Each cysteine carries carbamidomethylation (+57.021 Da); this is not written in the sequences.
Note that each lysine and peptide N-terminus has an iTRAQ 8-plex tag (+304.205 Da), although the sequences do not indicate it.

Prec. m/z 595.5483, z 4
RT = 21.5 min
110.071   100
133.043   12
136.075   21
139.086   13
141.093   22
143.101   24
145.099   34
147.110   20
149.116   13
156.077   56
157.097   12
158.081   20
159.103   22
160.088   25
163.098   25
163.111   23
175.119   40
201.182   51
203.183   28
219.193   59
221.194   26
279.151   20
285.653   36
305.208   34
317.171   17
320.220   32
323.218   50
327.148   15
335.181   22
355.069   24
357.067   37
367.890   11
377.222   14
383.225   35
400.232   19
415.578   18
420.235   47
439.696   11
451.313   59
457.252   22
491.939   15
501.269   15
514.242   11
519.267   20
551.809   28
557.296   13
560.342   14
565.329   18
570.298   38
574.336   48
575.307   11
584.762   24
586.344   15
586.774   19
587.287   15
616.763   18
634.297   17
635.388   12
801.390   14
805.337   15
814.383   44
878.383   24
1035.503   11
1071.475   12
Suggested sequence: DHTGKPPCPM[+15.9949]DCAIR - 99%
Formula: C85[13C]14H163N29[15N]2O30S3
Error: -4.8 ppm
Bond coverage: 8 of 14
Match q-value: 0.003
From protein: Pacifastin light chain (C7M84_012148, A0A423SZH0)
Residues: 1201-1215
Organism: Penaeus vannamei
Explained peaks: 175.119 -> y1, 519.267 -> y4, 634.297 -> y5, 878.383 -> y7, 439.696 -> y7²⁺, 616.763 -> y10²⁺, 420.235 -> b1, 557.296 -> b2, 279.151 -> b2²⁺, 574.336 -> b5²⁺, 383.225 -> b5³⁺, 415.578 -> b6³⁺, 501.269 -> b8³⁺, 814.383 -> y7-CH4SO, 584.762 -> y10-CH4SO²⁺, 565.329 -> b5-H2O²⁺, 110.071 -> immonium H, 133.043 -> immonium C(cam)

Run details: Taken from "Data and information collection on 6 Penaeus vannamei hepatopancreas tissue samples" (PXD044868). Material from Penaeus vannamei was analysed. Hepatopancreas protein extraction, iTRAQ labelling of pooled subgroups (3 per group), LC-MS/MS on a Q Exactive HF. The sample: material: hepatopancreas; treatment: white spot syndrome virus infection; time: 12 h post infection. Enzyme: trypsin. Instrument: Q Exactive HF.